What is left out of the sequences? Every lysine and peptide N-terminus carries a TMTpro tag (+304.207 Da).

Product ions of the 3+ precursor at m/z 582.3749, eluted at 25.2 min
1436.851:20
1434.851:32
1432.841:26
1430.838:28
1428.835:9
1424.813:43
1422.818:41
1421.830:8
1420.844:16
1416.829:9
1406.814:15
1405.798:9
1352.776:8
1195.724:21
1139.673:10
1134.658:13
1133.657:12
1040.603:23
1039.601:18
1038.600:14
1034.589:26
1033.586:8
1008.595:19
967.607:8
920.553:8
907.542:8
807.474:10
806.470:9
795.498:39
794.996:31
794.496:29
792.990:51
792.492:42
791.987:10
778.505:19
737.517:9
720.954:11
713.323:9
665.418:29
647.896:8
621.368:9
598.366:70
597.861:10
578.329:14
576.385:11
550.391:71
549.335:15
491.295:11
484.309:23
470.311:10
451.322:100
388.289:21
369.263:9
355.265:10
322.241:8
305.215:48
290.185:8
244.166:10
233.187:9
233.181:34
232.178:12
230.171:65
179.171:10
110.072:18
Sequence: KTELDVK [0.99]
Chemical formula: C60[13C]21H140N12[15N]6O22
Calculated mass: 1744.0916 Da
Explained intensity: 32%
Organism: Mus musculus
Neutral mass: 1744.103 Da
Peak assignments: {"intact tag": 305.215, "b1++": 369.263, "y1": 451.322, "b3++": 484.309, "y2": 550.391, "b5++": 598.366, "b6++": 647.896, "y3": 665.418, "b1": 737.517, "y4": 778.505, "y5": 907.542, "b3": 967.607, "y6": 1008.595, "b5": 1195.724}

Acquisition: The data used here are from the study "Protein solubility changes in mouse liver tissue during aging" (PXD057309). The biological source of the sample is Mus musculus. The sample: run type: fraction series; material: liver; fraction: 48. The digesting enzyme was trypsin. Fragment spectra were generated by HCD and measured on Orbitrap Exploris 480.